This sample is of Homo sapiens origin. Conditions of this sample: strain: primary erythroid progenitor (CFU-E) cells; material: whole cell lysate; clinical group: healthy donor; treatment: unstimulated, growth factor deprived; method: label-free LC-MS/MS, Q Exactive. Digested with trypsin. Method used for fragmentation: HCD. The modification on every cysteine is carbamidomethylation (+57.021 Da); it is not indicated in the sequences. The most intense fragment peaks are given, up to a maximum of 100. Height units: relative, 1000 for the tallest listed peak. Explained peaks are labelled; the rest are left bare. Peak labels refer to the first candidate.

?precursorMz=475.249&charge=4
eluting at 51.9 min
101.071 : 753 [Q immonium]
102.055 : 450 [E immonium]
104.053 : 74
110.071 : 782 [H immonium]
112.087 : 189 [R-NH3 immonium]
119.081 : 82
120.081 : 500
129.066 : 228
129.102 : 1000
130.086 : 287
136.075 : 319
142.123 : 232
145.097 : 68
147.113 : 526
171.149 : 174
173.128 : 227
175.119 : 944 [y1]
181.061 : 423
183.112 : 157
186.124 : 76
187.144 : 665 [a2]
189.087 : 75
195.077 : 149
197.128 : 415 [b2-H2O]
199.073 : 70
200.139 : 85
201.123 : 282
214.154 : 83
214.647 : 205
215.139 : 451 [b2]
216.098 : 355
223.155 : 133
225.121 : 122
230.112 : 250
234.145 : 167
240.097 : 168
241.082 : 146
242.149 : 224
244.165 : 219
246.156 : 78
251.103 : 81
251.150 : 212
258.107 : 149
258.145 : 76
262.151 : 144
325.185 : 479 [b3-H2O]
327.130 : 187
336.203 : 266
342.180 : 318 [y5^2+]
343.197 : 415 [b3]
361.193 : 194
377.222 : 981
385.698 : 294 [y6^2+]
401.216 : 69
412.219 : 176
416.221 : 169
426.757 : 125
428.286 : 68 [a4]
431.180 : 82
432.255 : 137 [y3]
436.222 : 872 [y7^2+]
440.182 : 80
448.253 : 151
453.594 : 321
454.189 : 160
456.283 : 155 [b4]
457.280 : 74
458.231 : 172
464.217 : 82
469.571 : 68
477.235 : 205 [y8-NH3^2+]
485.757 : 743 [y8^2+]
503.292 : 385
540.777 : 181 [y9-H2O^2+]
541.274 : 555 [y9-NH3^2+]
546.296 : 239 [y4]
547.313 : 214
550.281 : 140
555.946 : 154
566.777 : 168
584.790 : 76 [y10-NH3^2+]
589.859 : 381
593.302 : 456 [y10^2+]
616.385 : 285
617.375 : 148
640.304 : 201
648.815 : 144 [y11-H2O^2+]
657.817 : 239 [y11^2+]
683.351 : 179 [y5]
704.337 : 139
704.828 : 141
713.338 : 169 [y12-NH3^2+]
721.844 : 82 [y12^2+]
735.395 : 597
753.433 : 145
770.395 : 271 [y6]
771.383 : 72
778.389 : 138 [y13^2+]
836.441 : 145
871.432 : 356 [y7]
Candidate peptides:
1. LTQIQESQVTSHNKER | 0.99
Mods: none | Backbone bonds with an ion: 12 of 15 | Protein: RNA polymerase-associated protein RTF1 homolog (RTF1, Q92541)